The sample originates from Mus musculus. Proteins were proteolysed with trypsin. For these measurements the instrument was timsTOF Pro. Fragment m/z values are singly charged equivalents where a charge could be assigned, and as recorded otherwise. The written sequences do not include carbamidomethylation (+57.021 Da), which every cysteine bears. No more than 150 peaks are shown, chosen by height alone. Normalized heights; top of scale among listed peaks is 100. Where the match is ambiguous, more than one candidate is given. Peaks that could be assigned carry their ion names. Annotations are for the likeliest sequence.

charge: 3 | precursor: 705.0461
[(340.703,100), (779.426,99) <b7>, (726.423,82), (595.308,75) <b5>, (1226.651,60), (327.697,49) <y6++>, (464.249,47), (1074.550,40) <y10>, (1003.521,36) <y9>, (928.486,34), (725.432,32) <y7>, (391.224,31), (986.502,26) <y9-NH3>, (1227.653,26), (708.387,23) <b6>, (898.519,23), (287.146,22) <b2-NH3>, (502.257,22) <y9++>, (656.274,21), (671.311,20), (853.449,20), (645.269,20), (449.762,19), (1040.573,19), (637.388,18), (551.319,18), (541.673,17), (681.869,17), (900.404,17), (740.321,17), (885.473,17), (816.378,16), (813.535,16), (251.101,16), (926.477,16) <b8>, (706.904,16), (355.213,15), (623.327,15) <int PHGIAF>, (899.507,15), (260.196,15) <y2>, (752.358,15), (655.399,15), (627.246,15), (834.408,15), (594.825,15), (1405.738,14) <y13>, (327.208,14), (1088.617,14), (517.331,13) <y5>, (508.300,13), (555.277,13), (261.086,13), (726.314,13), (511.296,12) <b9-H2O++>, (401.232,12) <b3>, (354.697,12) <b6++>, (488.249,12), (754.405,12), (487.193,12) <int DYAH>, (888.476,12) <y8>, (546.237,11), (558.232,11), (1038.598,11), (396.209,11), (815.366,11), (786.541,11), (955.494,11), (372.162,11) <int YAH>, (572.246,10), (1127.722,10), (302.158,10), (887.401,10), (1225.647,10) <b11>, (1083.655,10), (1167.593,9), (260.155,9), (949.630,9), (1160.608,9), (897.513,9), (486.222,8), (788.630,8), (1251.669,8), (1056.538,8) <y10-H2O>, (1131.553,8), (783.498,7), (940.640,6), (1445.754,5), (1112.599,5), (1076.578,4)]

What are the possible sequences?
{"RFPHGIAFLADYAHSLGLK": "99%"}

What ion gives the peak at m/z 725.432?
Peak at m/z 725.432, assigned y7: the last 7 residues (AHSLGLK), charge 1+.